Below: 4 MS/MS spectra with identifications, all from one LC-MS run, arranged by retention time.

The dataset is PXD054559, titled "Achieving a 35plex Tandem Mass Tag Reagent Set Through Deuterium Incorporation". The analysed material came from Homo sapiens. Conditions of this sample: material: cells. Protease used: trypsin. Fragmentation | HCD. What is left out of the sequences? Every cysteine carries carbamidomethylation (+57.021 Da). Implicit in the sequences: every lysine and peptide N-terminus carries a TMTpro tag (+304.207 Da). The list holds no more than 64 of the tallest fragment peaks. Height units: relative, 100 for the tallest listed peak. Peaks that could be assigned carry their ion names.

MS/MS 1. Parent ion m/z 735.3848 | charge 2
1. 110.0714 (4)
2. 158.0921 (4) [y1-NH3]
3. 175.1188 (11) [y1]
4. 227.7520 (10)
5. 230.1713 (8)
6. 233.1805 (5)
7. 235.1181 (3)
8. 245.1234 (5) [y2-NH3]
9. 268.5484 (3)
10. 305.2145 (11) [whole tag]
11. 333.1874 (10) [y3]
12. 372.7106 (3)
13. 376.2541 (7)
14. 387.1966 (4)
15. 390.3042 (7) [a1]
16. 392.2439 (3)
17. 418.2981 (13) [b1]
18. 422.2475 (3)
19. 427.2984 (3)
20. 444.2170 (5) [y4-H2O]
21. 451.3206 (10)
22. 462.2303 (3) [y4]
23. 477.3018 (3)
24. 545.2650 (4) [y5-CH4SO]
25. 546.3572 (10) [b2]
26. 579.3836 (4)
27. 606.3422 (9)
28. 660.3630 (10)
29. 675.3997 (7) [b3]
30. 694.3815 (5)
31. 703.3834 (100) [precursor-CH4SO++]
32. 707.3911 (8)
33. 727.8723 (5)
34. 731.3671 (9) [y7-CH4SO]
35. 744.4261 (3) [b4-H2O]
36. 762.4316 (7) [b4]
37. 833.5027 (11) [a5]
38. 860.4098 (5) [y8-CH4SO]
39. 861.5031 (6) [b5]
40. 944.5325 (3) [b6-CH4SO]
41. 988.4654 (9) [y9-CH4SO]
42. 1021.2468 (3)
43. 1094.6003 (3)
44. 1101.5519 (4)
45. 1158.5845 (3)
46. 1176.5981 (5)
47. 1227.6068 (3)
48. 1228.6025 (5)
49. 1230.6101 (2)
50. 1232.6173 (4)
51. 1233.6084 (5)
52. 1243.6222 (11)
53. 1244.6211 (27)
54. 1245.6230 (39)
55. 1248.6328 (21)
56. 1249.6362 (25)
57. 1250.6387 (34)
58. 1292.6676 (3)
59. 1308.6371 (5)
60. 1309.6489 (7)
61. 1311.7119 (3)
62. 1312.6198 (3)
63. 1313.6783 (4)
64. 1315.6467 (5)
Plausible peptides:
1. LQESVM(ox)EASR (99%)

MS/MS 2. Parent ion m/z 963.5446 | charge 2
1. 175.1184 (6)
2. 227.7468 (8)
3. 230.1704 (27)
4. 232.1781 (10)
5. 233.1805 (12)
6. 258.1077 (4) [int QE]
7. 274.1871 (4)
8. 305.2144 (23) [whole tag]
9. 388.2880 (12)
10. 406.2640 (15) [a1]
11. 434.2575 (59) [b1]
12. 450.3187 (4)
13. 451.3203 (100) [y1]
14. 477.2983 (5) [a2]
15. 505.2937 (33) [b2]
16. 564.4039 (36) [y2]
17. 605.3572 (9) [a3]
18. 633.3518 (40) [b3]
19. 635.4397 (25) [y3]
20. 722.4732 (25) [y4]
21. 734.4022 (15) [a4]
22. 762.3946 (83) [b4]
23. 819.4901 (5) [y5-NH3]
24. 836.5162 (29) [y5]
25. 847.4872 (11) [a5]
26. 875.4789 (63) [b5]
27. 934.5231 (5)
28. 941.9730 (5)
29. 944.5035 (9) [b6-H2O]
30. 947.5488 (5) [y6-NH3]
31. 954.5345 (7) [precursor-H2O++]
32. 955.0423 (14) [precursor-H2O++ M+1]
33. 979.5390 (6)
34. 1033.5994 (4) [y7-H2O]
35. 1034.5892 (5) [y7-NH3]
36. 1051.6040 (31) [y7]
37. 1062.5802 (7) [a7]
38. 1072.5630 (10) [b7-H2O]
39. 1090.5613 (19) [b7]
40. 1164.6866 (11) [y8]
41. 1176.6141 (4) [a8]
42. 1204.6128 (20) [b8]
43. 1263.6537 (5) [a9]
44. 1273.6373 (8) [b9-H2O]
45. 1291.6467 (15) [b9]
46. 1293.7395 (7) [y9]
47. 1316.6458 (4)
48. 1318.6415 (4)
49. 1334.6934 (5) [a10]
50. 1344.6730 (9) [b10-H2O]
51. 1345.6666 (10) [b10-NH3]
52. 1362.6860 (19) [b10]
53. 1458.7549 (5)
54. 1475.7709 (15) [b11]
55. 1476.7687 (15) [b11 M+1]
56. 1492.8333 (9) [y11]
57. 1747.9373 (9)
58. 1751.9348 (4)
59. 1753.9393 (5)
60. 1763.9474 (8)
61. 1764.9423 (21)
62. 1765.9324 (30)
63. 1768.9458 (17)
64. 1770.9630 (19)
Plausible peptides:
1. EAQELSQNSAIK (99%)

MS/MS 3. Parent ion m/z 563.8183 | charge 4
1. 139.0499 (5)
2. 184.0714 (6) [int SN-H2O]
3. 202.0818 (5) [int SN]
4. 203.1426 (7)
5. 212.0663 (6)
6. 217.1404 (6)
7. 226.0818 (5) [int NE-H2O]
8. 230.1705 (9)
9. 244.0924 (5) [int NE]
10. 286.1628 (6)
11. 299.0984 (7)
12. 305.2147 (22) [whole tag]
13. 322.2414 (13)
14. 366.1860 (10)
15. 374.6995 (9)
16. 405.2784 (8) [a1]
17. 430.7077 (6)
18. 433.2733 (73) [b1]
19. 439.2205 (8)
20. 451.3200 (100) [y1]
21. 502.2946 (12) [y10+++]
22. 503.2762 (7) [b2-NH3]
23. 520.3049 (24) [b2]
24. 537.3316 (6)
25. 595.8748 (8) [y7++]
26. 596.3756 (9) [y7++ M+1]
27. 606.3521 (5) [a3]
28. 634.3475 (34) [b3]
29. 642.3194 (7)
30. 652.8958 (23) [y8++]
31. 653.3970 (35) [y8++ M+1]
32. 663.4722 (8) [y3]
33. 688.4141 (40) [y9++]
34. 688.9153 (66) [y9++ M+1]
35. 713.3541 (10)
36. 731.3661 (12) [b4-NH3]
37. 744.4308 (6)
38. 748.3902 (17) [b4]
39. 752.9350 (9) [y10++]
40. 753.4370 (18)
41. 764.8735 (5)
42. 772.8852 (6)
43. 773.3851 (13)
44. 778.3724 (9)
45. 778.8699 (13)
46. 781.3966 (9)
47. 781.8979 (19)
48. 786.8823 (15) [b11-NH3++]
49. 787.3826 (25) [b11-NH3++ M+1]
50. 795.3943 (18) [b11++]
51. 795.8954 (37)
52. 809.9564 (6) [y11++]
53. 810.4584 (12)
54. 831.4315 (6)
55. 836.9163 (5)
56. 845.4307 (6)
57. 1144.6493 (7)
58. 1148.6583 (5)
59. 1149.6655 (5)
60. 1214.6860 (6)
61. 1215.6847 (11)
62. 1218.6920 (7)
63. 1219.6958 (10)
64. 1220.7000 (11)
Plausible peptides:
1. QSNNEANLREEVLK (99%)

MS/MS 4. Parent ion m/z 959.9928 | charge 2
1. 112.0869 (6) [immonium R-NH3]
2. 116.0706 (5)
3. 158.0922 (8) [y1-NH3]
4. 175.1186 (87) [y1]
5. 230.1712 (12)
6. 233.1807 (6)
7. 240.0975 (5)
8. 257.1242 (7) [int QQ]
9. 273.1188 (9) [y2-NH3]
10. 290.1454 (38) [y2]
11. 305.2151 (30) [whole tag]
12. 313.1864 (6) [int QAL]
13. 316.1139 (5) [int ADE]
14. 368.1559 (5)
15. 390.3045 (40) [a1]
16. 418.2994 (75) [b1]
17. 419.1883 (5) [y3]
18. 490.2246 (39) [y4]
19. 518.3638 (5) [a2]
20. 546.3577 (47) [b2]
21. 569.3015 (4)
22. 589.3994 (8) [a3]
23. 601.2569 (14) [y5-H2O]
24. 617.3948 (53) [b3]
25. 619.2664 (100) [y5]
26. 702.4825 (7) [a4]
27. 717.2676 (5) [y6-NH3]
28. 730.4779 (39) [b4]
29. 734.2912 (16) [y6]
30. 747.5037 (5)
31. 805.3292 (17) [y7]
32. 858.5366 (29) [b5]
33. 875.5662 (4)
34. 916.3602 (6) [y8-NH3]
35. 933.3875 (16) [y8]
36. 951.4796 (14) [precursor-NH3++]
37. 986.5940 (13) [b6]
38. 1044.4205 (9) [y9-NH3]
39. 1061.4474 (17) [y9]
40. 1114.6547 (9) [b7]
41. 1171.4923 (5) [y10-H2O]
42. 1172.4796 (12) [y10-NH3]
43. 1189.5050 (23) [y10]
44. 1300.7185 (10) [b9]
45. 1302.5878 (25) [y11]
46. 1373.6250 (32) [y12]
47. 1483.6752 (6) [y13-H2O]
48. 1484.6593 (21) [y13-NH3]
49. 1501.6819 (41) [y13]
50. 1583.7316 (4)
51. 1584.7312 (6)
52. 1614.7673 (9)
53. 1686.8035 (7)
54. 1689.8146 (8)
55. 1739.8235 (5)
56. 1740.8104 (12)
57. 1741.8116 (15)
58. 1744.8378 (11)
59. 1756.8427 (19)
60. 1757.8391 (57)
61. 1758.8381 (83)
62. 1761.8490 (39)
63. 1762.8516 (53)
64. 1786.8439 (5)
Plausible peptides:
1. IQALQQQADEAEDR (99%)